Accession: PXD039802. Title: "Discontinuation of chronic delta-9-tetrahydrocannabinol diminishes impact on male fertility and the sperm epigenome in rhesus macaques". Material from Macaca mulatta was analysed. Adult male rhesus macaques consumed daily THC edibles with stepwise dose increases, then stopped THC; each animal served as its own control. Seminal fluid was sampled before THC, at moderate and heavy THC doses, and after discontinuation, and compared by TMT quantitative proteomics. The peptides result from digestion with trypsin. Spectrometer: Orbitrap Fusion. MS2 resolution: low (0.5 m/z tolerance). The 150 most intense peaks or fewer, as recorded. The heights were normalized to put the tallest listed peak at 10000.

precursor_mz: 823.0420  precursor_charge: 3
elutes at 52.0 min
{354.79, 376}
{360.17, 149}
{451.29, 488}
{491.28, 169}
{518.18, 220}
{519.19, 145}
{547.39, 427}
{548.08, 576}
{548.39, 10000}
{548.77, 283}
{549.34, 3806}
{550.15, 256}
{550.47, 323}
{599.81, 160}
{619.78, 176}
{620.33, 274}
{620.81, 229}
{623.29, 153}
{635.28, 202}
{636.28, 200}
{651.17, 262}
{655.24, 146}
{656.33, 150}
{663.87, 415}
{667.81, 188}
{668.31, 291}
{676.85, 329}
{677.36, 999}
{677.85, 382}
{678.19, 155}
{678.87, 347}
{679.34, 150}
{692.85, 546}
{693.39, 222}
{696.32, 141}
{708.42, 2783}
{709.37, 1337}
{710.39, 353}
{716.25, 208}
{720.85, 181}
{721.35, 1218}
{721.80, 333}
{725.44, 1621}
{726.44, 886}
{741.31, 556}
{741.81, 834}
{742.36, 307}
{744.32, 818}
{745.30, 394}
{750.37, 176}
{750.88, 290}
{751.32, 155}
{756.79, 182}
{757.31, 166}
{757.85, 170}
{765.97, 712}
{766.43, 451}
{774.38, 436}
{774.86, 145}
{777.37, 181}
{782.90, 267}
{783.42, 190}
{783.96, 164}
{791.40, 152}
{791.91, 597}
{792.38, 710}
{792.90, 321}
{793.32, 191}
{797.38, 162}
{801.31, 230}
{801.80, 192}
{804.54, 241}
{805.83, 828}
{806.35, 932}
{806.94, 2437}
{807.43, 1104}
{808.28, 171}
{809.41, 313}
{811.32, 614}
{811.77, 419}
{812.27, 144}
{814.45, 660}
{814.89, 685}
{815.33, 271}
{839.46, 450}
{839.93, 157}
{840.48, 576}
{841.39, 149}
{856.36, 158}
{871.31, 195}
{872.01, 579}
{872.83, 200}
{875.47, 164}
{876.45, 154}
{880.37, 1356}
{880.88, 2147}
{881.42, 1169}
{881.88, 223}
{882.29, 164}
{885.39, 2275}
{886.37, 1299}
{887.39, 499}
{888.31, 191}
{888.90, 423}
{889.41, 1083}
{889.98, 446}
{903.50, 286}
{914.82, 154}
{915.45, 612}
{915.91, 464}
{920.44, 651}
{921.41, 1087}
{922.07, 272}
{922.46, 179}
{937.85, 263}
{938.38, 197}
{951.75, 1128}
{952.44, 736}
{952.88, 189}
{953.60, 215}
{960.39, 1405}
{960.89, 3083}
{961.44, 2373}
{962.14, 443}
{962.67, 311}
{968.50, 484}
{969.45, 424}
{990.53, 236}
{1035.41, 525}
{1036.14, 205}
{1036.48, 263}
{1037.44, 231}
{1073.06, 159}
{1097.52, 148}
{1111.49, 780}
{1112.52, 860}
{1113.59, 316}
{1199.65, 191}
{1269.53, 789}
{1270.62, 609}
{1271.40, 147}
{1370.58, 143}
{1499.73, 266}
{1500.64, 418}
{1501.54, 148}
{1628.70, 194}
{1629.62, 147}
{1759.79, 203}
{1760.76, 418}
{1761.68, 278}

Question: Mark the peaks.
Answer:
| m/z | ion |
|---|---|
| 451.29 | y1 |
| 548.39 | y2 |
| 668.31 | b3 |
| 708.42 | y3 |
| 709.37 | y3 13C |
| 725.44 | b4 |
| 726.44 | b4 13C |
| 741.81 | b11-H2O²⁺ or b11-NH3²⁺ |
| 791.91 | y11²⁺ |
| 805.83 | b12-H2O²⁺ |
| 814.89 | b12²⁺ |
| 839.46 | y4 |
| 880.37 | b13²⁺ |
| 885.39 | b5 |
| 886.37 | b5 13C |
| 960.39 | b14²⁺ |
| 968.50 | y5 |
| 1111.49 | b7 |
| 1269.53 | b9 |
| 1270.62 | b9 13C |
| 1499.73 | b11 |
| 1759.79 | b13 |

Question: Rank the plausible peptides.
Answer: [+304.2071]-SM[+15.9949]EGC[+57.0215]PEGTTEEMC[+57.0215]PK[+304.2071] 99%

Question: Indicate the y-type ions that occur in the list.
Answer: y1, y2, y3, y4, y5 and y11.

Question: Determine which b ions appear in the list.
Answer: b3, b4, b5, b7, b9, b11, b12, b13 and b14.